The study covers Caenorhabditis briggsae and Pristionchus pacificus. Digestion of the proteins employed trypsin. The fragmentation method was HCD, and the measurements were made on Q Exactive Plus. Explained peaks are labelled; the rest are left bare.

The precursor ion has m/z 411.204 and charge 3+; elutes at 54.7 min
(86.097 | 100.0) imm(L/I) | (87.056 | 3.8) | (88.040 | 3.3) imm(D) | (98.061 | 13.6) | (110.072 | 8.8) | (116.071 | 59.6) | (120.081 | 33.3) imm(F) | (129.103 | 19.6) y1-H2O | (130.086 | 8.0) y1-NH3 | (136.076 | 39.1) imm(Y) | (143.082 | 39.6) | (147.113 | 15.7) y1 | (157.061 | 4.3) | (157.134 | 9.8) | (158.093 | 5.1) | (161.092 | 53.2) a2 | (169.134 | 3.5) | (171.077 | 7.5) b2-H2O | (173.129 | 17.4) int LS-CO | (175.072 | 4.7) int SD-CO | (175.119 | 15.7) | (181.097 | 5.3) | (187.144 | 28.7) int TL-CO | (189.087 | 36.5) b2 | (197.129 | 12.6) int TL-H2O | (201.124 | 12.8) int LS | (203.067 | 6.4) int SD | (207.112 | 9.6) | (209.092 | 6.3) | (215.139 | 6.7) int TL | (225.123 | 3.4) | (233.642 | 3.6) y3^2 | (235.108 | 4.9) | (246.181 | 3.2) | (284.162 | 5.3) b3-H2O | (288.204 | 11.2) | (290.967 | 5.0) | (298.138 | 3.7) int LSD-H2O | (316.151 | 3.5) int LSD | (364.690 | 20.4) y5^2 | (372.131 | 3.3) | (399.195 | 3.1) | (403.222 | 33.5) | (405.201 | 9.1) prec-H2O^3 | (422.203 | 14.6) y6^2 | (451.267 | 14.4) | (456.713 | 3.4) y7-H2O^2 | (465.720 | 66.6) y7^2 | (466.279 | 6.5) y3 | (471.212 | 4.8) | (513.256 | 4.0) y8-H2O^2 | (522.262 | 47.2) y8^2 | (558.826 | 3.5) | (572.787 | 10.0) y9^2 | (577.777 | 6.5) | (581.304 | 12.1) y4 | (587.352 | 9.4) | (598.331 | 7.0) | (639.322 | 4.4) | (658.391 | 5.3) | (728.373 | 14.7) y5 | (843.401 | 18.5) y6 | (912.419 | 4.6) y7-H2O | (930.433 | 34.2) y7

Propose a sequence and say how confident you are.
STLSDFDRYK
Est. probability: 99%